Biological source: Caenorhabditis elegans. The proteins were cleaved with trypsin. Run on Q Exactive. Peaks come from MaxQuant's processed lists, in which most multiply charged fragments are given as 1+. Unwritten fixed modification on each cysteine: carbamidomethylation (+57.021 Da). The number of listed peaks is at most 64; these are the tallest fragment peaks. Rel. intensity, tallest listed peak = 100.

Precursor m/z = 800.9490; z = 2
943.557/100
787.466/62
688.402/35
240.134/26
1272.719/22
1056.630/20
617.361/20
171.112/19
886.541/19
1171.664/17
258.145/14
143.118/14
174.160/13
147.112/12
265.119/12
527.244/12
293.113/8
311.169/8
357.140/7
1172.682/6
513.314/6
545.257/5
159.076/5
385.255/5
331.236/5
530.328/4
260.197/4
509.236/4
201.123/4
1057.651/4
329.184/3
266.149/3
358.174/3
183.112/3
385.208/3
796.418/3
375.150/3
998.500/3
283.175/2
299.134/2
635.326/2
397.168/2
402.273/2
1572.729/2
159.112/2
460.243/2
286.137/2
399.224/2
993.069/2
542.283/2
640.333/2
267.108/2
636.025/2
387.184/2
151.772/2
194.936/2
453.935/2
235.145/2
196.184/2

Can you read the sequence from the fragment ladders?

Precursor record: m/z 800.9490 | charge 2+ | neutral mass 1599.883 Da.

Reading the y ions from the C-terminus, with water plus a proton (19.018) as the start:
y1 147.112: +128.094 = K
y2 260.197: +113.085 = L/I
y3 331.236: +71.039 = A
y4 402.273: +71.037 = A
y5 530.328: +128.055 = Q
y6 617.361: +87.033 = S
y7 688.402: +71.041 = A
y8 787.466: +99.064 = V
y9 886.541: +99.075 = V
y10 943.557: +57.016 = G
y11 1056.630: +113.073 = L/I
y12 1171.664: +115.034 = D
y13 1272.719: +101.055 = T
Remaining mass between the last y ion and MH+: 328.17 = a gap of unknown composition

b series | from N-terminus | start H+ (1.007):
b2 171.112: +170.105 = a gap, perhaps A + V, or G + L/I
b3 258.145: +87.033 = S
b4 329.184: +71.039 = A
b6 545.257: +216.073 = a gap, perhaps D + T, or E + S

From these steps alone: <170.105>SATDLGVVASQAALK. Mass does not tell L from I, so L stands for either.

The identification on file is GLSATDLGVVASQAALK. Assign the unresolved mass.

170.105 = GL (calculated 170.106)
Peptide mass: 1599.883 Da (calculated).

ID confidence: almost certain
Annotation:
- 143.118: a2
- 147.112: y1
- 159.076: int SA
- 171.112: b2
- 183.112: int LS-H2O
- 201.123: int LS
- 240.134: b3-H2O
- 258.145: b3
- 260.197: y2
- 286.137: int DLG
- 311.169: b4-H2O
- 329.184: b4
- 331.236: y3
- 358.174: int ASQA
- 375.150: int SATD
- 385.208: int DLGV
- 402.273: y4
- 527.244: b6-H2O
- 530.328: y5
- 545.257: b6
- 617.361: y6
- 640.333: b7-H2O
- 688.402: y7
- 787.466: y8
- 796.418: b9-H2O
- 886.541: y9
- 943.557: y10
- 1056.630: y11
- 1171.664: y12
- 1272.719: y13